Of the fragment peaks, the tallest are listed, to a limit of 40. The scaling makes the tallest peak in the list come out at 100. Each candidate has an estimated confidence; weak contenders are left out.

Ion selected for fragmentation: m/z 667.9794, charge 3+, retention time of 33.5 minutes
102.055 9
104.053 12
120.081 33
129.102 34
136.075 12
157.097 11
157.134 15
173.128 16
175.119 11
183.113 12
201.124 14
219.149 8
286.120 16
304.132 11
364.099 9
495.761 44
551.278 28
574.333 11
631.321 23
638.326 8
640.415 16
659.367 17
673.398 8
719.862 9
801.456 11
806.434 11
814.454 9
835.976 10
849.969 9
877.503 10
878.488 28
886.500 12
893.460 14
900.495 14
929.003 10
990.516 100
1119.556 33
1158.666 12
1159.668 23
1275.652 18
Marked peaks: 102.055: immonium E; 104.053: immonium M; 120.081: immonium F; 129.102: int(GV-CO); 136.075: immonium Y; 157.097: int(GV); 173.128: a2; 175.119: y1; 183.113: b2-H2O; 201.124: b2; 286.120: b3-H2O; 304.132: b3; 364.099: int(CME); 495.761: y8²⁺; 551.278: y9-H2O²⁺; 638.326: y11²⁺; 659.367: y5; 719.862: y12²⁺; 806.434: y6; 893.460: y7; 990.516: y8; 1119.556: y9; 1275.652: y11
Possible identities:
#1 LSCMEYGVEPSFYHLAR	secure
Calculated monoisotopic mass: 2000.9125 Da; Matched intensity: 68%; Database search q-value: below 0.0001; Precursor neutral mass: 2000.916 Da
Apparently also in the isolation window: VSVGAAEKVPFIQVTNLAR [z=3] - 574.333: y5; 673.398: y6; 801.456: y7; 1158.666: y10

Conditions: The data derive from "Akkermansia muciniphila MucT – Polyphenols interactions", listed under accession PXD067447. organism=Akkermansia muciniphila ATCC BAA-835. Conditions of this sample: strain: MucT (ATCC BAA-835); material: cells; medium: basal medium; treatment: vehicle control; time: 12 h. Digestion protease: trypsin. For these measurements the instrument was Orbitrap Exploris 480 and fragmentation was done by HCD.